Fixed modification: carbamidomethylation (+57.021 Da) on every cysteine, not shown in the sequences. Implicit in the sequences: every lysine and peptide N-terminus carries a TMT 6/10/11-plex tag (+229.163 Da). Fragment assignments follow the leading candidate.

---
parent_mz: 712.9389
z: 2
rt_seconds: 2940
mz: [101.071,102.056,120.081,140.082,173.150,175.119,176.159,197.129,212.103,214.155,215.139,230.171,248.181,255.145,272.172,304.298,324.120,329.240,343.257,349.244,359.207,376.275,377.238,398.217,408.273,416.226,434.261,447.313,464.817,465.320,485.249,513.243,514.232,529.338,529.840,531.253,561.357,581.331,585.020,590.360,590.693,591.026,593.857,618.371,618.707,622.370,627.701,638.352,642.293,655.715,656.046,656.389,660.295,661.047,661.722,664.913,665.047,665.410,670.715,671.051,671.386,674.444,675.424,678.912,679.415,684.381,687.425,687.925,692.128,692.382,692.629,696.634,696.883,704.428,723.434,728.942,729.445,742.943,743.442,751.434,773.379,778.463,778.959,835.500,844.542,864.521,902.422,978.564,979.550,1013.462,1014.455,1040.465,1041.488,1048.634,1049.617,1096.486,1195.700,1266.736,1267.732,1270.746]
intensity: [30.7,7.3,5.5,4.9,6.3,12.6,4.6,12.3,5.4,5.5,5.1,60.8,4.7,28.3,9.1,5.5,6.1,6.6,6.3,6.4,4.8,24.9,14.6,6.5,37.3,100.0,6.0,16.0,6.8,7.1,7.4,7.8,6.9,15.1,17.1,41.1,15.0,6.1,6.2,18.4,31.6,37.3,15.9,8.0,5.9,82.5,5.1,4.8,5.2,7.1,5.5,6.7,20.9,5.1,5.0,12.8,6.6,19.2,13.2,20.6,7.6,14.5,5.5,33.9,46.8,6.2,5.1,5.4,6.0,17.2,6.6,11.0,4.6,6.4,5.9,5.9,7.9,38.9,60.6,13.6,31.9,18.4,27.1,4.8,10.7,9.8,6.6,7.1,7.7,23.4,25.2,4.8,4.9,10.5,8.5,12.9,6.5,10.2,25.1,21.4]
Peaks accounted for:
376.275  y1
447.313  y2
561.357  y3
674.444  y4
844.542  y6
1048.634  y8
377.238  b1
434.261  b2
581.331  b3
638.352  b4
751.434  b5
864.521  b6
978.564  b7
349.244  a1
704.428  parent-NH3(2+)
120.081  immonium F
230.171  cleaved tag
Candidate: FGFGLLNAK - fairly high, 90%
Formula: C63[13C]8H111N13[15N]2O15; Share of listed intensity explained: 15%; Backbone bonds with an ion: 8 of 8; Species: Rattus norvegicus; Measured neutral mass: 1423.863 Da

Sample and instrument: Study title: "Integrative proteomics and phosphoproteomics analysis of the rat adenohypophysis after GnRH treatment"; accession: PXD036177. The specimen is from Rattus norvegicus. Recorded for this sample: material: adenohypophysis; multiplexed conditions: negative control and GnRH (gonadorelin) treated. The proteins had been digested by trypsin. The spectra come from Q Exactive HF, and fragmentation was by HCD.